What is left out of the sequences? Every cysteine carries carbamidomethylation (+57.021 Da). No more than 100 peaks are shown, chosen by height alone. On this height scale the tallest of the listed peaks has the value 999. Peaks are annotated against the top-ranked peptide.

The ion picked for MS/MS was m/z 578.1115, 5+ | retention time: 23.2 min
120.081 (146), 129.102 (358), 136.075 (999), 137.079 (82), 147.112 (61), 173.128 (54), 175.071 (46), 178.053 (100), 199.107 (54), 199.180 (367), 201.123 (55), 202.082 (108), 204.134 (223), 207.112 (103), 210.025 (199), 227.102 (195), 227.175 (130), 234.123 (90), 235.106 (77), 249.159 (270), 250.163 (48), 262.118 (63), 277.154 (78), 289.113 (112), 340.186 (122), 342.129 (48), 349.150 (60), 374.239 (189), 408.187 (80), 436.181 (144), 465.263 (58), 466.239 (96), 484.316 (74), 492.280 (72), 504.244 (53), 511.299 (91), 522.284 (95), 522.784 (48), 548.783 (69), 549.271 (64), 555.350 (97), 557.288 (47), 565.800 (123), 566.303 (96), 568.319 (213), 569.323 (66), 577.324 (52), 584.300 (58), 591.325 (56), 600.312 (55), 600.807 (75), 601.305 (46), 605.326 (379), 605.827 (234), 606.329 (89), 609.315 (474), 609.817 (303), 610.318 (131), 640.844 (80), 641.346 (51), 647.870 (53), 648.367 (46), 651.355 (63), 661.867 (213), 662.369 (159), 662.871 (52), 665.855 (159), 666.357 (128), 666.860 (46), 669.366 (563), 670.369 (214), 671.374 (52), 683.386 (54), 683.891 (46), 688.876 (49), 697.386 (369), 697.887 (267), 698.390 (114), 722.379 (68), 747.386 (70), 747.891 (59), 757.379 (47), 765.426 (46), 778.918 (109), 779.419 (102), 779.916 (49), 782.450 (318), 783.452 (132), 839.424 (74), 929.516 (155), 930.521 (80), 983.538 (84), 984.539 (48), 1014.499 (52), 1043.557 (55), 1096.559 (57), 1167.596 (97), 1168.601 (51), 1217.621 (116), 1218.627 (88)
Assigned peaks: y1 147.112, y2 204.134, y4 374.239, y5 511.299, y6 568.319, y7 669.366, y8 782.450, y9 929.516, y9^2+ 465.263, y10 1043.557, y10^2+ 522.284, y11^2+ 565.800, y12 1217.621, y12^2+ 609.315, y13^2+ 665.855, y14^2+ 747.386, b2 227.175, b4 484.316, b5 555.350, b9^2+ 492.280, b11^2+ 605.326, b12^2+ 661.867, b13^2+ 697.386, b14^2+ 778.918, y1-H2O 129.102, y7-H2O 651.355, y8-NH3 765.426, y11-NH3^2+ 557.288, y12-H2O^2+ 600.312, y12-NH3^2+ 600.807, b13-NH3^2+ 688.876, a2 199.180, IS-CO internal 173.128, SS internal 175.071, PE-CO internal 199.107, IS internal 201.123, SN internal 202.082, AY-CO internal 207.112, PE internal 227.102, NF-CO internal 234.123, AY internal 235.106, YI-CO internal 249.159, NF internal 262.118, YI internal 277.154, SSN internal 289.113, PEL internal 340.186, DPE internal 342.129, SNF internal 349.150, SSNF internal 436.181, Imm-F 120.081, Imm-Y 136.075, Imm-Y M+1 137.079, YI-CO internal M+1 250.163, y10^2+ M+1 522.784, y11^2+ M+1 566.303, y6 M+1 569.323, y12-NH3^2+ M+1 601.305, b11^2+ M+1 605.827, b11^2+ M+2 606.329, y12^2+ M+1 609.817, y12^2+ M+2 610.318, b12^2+ M+1 662.369, b12^2+ M+2 662.871, y13^2+ M+1 666.357, y13^2+ M+2 666.860, y7 M+1 670.369, y7 M+2 671.374, b13^2+ M+1 697.887, b13^2+ M+2 698.390, y14^2+ M+1 747.891, b14^2+ M+1 779.419, b14^2+ M+2 779.916, y8 M+1 783.452, y9 M+1 930.521, y12 M+1 1218.627
Sequences that fit: {"LIKEAGKQDPELAYISSNFITGHGIGK": "high, 99%"}
PTMs: none
Theoretical neutral mass: 2885.5287 Da
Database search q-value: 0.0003
Organism: Mus musculus
Neutral mass: 2885.521 Da

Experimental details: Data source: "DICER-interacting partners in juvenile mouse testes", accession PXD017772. Sample from Mus musculus. The protein sample was treated with trypsin for digestion. Instrument: Q Exactive HF-X (fragmentation by HCD).